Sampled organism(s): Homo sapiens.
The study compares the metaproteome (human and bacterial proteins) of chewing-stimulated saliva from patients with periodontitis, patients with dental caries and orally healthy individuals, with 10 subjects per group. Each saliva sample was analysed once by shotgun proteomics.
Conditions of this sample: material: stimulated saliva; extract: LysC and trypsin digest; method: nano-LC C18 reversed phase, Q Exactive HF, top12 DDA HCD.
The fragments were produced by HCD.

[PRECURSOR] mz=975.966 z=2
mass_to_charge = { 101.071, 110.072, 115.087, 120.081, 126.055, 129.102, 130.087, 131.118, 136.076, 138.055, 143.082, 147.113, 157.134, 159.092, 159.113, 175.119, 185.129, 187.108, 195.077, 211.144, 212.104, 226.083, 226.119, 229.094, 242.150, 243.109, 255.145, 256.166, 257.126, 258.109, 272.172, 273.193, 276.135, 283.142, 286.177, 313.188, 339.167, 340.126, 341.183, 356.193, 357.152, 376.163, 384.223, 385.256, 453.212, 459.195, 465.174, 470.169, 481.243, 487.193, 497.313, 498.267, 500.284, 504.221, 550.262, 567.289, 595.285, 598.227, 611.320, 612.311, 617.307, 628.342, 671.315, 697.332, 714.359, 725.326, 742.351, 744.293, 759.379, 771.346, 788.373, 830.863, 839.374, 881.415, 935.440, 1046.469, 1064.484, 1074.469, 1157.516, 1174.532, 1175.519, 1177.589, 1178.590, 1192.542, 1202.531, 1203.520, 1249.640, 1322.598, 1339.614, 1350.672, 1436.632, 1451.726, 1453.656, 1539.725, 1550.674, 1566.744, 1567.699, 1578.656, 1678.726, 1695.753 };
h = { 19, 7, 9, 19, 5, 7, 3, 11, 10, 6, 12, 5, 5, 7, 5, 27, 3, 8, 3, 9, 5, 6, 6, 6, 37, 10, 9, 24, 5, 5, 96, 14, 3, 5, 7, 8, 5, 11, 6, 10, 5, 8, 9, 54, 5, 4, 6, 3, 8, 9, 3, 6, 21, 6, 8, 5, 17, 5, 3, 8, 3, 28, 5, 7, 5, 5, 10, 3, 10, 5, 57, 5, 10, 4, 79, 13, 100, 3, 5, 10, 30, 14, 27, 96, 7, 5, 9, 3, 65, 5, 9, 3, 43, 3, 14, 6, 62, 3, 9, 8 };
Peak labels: 1064.48 y8; 272.17 y2; 1192.54 y9; 935.44 y7; 1339.61 y10; 1567.70 y12; 788.37 y6; 385.26 y3; 1453.66 y11; 242.15 int. LQ; 1175.52 y9-NH3; 628.34 y5; 175.12 y1; 256.17 b3; 500.28 y4; 101.07 immonium Q; 120.08 immonium F; 595.29 b6-NH3; 1550.67 y12-NH3; 1046.47 y8-H2O; 143.08 b2; 243.11 int. QN; 839.37 y13-H2O(2+); 356.19 int. LQN; 1174.53 y9-H2O; 759.38 b7; 742.35 b7-NH3; 255.15 y2-NH3; 1436.63 y11-NH3; 384.22 b4; 1678.73 y13-NH3; 115.09 a2; 211.14 int. LP; 313.19 int. ALQ; 481.24 b5-NH3; 612.31 b6; 1695.75 y13; 376.16 int. NNF; 229.09 int. NN; 498.27 b5; 504.22 int. QNNF; 258.11 int. QE; 357.15 int. QNN; 771.35 y6-NH3; 157.13 int. AL-CO; 276.14 int. FQ; 185.13 int. AL; 611.32 y5-NH3
Likeliest peptide: AALQNNFQEFC(+57.02)QDLPR
Probability correct: 99%
Modified residues: carbamidomethylation on C11 | Elemental formula: C84H127N25O27S | From protein: Envoplakin (EVPL, Q92817) | Location: 704-719 | Protein's organism: Homo sapiens